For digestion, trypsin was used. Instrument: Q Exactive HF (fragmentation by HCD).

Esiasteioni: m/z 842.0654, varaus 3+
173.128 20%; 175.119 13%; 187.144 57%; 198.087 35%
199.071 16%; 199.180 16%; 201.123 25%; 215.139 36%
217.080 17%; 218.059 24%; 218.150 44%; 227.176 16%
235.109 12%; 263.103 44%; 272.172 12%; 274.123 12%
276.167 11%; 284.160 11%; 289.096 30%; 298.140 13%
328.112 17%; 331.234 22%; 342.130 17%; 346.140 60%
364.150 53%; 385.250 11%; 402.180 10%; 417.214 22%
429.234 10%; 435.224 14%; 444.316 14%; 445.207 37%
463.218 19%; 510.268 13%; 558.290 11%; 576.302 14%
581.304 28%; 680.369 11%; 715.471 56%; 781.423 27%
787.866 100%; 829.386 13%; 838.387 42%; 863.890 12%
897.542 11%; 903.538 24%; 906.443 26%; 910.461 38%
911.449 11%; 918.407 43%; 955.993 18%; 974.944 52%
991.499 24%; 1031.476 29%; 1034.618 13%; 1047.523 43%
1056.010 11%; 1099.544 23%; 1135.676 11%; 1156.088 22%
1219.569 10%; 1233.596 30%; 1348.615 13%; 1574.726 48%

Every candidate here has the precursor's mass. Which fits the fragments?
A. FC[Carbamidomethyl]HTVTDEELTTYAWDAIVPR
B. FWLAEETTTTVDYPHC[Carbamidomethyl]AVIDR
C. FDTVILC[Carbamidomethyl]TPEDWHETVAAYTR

(C)
Compare the matched b and y ions: 2 for A, 1 for B and 20 for C.

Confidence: very strong, 99%
Marked peaks: 787.87 [y13++], 346.14 [b3-H2O], 364.15 [b3], 974.94 [y16++], 1574.73 [y13], 263.10 [b2], 1047.52 [b9], 918.41 [y15++], 838.39 [y14++], 910.46 [y8], 445.21 [b4-H2O], 1233.60 [y10], 1031.48 [y17++], 581.30 [y5], 781.42 [y7], 201.12 [TV internal], 173.13 [TV-CO internal], 463.22 [b4], 217.08 [DT internal], 342.13 [PED internal], 227.18 [IL internal], 199.18 [IL-CO internal], 199.07 [DT-H2O internal], 576.30 [b5], 435.22 [a4], 829.39 [y14-H2O++], 175.12 [y1], 510.27 [y4], 1348.62 [y11], 235.11 [a2], 274.12 [LC[Carbamidomethyl] internal], 276.17 [y2], 680.37 [y6], 558.29 [b5-H2O], 429.23 [DTVI internal]